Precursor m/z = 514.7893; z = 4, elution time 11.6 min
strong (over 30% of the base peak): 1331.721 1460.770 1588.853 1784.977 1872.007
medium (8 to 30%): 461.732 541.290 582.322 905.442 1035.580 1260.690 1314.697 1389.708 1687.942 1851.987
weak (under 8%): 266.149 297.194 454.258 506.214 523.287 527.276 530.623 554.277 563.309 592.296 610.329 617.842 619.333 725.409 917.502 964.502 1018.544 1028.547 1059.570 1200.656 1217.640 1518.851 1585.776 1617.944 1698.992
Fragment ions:
- y6, 592.296
- y9++, 461.732
- y11++, 582.322
- y12++, 617.842
- y13, 1331.721
- y14, 1460.770
- y15, 1588.853
- y16, 1687.942
- y16+++, 563.309
- y17, 1784.977
- y18, 1872.007
- b7, 725.409
- y9-NH3, 905.442
- y12-NH3, 1217.640
- y13-NH3, 1314.697
- b15-NH3, 1518.851
- internal PAK, 297.194
- internal PVKE, 454.258
Candidates, best first:
* ALSPVKEPAKISSRATSSRA [0.99]
Modifications: none
Chemical formula: C87H154N28O29
Monoisotopic mass: 2055.1437 Da
Organism: Rattus norvegicus
Measured neutral mass: 2055.128 Da
Order not fixed by the main ion series: A1-L2, K10-I11, S12-R14, A15-A20

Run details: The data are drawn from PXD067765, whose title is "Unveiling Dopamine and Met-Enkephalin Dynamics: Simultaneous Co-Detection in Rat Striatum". The sample was sourced from Rattus norvegicus. The sample: material: striatal slice releasate; extract: C18 microbead capture. Digestion protocol: none (no protease). Mass spectrometer used: timsTOF Pro 2.